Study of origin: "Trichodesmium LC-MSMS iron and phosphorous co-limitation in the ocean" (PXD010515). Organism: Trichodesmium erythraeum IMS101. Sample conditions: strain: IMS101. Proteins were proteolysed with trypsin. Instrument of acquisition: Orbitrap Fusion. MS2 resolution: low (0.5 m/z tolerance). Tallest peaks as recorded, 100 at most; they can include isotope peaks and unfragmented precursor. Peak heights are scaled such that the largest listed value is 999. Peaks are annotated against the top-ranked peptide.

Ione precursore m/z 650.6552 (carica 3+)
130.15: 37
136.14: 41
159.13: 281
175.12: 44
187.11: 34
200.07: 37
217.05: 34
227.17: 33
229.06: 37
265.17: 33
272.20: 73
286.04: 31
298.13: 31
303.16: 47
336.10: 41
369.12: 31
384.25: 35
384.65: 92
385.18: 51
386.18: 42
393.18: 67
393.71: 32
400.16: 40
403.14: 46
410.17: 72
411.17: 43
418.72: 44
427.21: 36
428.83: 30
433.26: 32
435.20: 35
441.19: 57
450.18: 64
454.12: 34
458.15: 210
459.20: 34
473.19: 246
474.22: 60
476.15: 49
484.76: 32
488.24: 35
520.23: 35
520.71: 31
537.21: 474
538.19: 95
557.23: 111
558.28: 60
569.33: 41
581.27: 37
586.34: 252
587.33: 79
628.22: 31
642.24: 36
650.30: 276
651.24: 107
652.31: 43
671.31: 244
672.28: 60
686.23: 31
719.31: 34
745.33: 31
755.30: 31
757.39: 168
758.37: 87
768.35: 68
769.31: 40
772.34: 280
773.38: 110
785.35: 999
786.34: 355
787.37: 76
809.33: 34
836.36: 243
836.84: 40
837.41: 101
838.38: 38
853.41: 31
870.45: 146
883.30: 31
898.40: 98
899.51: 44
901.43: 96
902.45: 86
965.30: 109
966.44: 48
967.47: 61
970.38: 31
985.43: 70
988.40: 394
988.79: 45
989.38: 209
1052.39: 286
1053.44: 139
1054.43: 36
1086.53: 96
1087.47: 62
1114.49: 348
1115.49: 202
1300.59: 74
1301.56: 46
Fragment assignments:
- Imm-W, 159.13
- y1, 175.12
- y2, 303.16
- b7(2+), 393.18
- y3, 450.18
- b4, 458.15
- b4+i, 459.20
- y4, 537.21
- y4+i, 538.19
- b5, 557.23
- b6, 671.31
- b6+i, 672.28
- a7, 757.39
- b7-NH3, 768.35
- b7-NH3+i, 769.31
- b7, 785.35
- b7+i, 786.34
- y6, 836.36
- a8, 870.45
- b8, 898.40
- b8+i, 899.51
- y7, 965.30
- y7+i, 966.44
- b9-H2O, 967.47
- b9, 985.43
- y8, 1052.39
- y8+i, 1053.44
- a10, 1086.53
- b10, 1114.49
- b10+i, 1115.49
- b11, 1300.59
- b11+i, 1301.56
What it could be:
1. SRVDVNNISEWISM[Oxidation]QR - 99%
Modified residues: oxidation on M14
Chemical formula: C81H132N26O28S
Mass error: +0.6 ppm
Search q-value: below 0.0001
Protein's organism: Trichodesmium erythraeum
Stretches of unproven order: S1-D4